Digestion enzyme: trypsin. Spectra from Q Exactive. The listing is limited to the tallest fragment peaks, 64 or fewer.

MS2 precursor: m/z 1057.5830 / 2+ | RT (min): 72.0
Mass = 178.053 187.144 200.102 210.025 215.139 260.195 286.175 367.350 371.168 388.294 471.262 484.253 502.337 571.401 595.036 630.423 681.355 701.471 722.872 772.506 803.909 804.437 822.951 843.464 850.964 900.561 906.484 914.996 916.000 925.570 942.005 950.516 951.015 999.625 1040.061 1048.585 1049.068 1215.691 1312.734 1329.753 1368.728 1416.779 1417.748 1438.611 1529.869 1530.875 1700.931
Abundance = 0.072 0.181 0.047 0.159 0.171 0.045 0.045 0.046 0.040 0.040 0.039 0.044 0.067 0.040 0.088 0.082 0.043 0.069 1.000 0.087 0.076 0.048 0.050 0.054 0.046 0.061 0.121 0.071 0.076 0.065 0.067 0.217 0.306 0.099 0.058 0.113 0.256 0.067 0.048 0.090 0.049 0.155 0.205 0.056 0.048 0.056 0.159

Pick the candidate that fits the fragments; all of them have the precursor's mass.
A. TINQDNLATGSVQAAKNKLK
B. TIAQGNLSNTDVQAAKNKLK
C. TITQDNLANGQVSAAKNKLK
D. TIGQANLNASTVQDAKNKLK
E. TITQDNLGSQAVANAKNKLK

Result: B, TIAQGNLSNTDVQAAKNKLK. Totals of matched b and y ions: 10 for A, 19 for B, 8 for C, 10 for D and 7 for E.

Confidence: 0.99
Peak assignments:
260.195,y2
388.294,y3
502.337,y4
630.423,y5
701.471,y6
772.506,y7
900.561,y8
999.625,y9
1215.691,y11
1329.753,y12
1416.779,y13
1529.869,y14
1700.931,y16
850.964,y16++
914.996,y17++
950.516,y18++
215.139,b2
286.175,b3
471.262,b5
1312.734,y12-NH3
906.484,y17-NH3++
942.005,y18-NH3++
681.355,b7-NH3
187.144,a2
1048.585,precursor-H2O++
1049.068,precursor-NH3++
200.102,internal AQ
371.168,internal AQGN
951.015,y18++ isotope
1530.875,y14 isotope